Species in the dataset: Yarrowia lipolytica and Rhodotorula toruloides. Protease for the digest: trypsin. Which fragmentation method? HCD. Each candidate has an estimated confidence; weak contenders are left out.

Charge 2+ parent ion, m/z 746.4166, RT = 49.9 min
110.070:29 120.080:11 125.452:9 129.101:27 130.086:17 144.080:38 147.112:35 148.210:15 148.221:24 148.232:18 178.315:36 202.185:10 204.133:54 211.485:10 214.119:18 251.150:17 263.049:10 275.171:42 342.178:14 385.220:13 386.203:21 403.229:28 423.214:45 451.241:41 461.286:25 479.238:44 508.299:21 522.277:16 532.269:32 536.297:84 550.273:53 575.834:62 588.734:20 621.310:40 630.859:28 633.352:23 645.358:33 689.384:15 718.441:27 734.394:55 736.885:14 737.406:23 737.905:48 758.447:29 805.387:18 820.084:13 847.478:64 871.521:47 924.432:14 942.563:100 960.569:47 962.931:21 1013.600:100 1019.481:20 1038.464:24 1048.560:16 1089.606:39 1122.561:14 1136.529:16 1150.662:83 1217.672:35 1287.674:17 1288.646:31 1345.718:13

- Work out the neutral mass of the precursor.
  It comes to 1490.819 Da, via (m/z − 1.00728) × 2.

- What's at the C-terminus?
  Residue: lysine (K).

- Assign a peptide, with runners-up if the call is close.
  GGVQHAALLLEQAGK
Estimated confidence: very high
Could also be: none close

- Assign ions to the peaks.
  942.563 -> y9+; 1013.600 -> y10+; 536.297 -> b11-H2O++; 1150.662 -> y11+; 847.478 -> b9+; 575.834 -> y11++; 734.394 -> b8+; 204.133 -> y2+; 550.273 -> b6+; 737.905 -> precursor-NH3++; 871.521 -> y8+; 960.569 -> b10+; 479.238 -> b5+; 275.171 -> y3+; 451.241 -> a5+; 621.310 -> b7+; 1089.606 -> b11+; 147.112 -> y1+; 1217.672 -> b12+; 645.358 -> y6+; 532.269 -> y5+; 758.447 -> y7+; 110.070 -> immonium H; 630.859 -> y12-H2O++; 403.229 -> y4+; 129.101 -> y1-H2O+; 737.406 -> precursor-H2O++; 386.203 -> y4-NH3+; 214.119 -> b3+; 130.086 -> y1-NH3+; 522.277 -> a6+; 342.178 -> b4+; 1345.718 -> b14+; 385.220 -> y4-H2O+